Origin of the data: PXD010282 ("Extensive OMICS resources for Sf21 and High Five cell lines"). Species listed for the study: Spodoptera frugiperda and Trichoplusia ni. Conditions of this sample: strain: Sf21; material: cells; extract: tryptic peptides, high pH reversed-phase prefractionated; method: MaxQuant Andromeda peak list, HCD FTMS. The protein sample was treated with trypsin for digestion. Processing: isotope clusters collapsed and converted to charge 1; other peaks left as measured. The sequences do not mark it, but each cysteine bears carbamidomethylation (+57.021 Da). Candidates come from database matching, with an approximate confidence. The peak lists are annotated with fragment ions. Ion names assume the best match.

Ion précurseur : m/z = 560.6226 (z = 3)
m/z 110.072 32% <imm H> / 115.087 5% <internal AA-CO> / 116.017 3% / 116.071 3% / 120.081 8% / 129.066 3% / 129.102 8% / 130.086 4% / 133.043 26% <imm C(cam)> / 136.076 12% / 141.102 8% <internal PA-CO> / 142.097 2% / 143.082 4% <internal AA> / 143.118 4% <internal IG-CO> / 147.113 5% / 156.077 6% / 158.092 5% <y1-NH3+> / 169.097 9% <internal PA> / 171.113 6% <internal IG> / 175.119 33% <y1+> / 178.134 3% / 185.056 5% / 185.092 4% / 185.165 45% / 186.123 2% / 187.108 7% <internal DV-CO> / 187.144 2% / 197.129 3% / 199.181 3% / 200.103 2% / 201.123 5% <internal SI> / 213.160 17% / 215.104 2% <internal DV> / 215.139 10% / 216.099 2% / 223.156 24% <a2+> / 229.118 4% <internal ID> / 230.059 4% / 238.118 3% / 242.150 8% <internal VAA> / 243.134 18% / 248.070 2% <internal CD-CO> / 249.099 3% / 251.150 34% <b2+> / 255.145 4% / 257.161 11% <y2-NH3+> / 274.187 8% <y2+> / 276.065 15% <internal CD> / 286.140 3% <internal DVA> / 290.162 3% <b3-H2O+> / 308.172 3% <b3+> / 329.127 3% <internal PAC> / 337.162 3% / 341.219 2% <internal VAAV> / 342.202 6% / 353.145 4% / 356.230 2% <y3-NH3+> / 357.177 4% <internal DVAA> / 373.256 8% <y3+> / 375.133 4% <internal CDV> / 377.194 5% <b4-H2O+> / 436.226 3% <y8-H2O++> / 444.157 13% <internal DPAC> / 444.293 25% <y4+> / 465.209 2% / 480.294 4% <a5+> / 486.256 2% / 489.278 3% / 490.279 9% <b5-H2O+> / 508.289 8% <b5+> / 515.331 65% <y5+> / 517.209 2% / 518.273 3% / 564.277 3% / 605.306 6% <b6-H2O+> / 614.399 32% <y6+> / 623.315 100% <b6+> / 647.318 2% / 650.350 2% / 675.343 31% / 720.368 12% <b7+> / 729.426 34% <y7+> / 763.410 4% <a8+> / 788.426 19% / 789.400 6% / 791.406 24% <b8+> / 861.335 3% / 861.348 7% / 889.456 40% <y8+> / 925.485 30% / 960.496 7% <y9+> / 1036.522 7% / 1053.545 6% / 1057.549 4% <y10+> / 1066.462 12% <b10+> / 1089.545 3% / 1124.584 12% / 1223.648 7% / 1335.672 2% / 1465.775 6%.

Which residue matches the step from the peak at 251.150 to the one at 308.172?
The match is glycine (G): gap 57.022, residue mass 57.021.

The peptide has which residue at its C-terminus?
R (arginine).

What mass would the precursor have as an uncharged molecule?
1678.846 Da, from (m/z − 1.00728) × 3.

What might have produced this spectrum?
HIGSIDPACDVAAVVR (firm)

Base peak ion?
At m/z 623.315: b6+, corresponding to the first 6 residues (HIGSID), charge 1+.

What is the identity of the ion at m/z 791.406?
Assignment for m/z 791.406: b8+, i.e. the first 8 residues (HIGSIDPA), charge 1+.

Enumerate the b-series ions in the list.
b2, b3, b5, b6, b7, b8 and b10.

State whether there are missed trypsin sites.
The peptide contains none.